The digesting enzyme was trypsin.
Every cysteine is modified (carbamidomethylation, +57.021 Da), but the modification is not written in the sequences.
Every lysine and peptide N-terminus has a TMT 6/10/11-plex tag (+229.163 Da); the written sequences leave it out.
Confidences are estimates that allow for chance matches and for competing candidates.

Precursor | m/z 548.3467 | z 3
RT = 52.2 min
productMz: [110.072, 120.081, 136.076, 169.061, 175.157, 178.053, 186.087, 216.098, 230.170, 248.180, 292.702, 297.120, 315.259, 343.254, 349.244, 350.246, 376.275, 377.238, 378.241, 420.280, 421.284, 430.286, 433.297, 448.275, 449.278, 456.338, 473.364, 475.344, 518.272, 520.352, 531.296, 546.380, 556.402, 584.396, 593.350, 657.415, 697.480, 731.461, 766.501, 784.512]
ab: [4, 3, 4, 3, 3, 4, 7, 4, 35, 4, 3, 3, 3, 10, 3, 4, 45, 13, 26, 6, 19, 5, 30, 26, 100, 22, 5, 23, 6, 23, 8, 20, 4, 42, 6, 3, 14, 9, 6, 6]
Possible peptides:
1. LLQLSQGQAVK, 0.99
Modifications: only the fixed ones
Mass error: -0.0 ppm
Stretches of unproven order: G7-Q8
Annotation: [(376.275, "y1"), (584.396, "b3"), (230.170, "intact tag"), (475.344, "y2"), (456.338, "b2"), (546.380, "y3"), (697.480, "b4"), (343.254, "b1"), (731.461, "y5"), (784.512, "b5"), (766.501, "b5-H2O"), (556.402, "a3"), (315.259, "a1"), (657.415, "y4-NH3")]